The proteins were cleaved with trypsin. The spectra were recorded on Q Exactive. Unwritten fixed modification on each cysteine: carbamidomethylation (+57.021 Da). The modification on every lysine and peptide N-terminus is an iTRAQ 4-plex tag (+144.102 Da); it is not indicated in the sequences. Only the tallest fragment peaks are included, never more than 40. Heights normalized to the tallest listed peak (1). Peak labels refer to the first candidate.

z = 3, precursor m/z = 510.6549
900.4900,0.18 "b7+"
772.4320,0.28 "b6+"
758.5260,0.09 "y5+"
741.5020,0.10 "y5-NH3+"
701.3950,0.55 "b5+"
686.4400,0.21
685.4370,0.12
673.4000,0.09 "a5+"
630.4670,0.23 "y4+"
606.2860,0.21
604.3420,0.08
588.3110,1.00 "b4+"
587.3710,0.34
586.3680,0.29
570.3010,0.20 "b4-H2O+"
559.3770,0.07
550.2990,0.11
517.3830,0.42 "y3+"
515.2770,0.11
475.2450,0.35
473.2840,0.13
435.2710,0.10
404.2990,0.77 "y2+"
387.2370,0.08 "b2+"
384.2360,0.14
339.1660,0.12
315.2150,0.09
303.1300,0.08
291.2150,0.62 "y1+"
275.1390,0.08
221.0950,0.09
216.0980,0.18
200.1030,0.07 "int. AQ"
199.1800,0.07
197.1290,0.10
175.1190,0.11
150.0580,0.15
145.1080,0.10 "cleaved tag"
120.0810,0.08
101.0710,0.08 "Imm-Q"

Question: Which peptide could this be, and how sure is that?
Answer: LESNIAQLLLK - 99%